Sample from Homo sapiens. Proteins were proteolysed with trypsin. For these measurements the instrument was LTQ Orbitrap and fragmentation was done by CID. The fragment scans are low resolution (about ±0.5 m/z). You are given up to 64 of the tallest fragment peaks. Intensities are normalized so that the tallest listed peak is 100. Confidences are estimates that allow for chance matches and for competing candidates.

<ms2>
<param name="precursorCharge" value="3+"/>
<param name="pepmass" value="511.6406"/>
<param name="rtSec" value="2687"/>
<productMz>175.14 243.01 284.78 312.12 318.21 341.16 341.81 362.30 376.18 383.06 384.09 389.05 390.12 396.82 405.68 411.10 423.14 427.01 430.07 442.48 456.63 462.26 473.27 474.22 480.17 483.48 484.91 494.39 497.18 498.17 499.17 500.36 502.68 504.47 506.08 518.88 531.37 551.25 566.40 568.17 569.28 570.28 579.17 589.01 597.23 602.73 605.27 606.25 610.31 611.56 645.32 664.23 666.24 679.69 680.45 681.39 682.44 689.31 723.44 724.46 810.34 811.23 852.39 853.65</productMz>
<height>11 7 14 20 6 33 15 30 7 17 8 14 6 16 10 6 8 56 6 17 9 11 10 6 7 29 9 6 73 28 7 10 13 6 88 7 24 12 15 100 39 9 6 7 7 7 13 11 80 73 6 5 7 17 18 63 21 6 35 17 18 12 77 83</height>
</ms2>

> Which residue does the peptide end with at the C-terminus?
R (arginine).

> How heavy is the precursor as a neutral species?
It is 1531.900 Da, since (m/z − 1.00728) × 3 gives that value.

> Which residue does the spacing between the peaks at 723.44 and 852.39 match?
The interval measures 128.95 and matches glutamate (E), residue mass 129.04.

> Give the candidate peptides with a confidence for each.
(tmt)-IVPALEIANAHR
Conf.: very strong

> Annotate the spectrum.
y1	175.14
y5^2	284.78
y2	312.12
y6^2	341.16
b5^2	362.30
y3	383.06
y7^2	405.68
b6^2	427.01
y8^2	462.26
y4-17	480.17
b7^2	483.48
y4	497.18
y4 13C	498.17
b8^2	518.88
y5	568.17
y5 13C	569.28
b4	610.31
b10^2	611.56
b11^2	679.69
y6	681.39
y6 13C	682.44
b5	723.44
b5 13C	724.46
y7	810.34
y7 13C	811.23
b6	852.39

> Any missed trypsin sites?
No.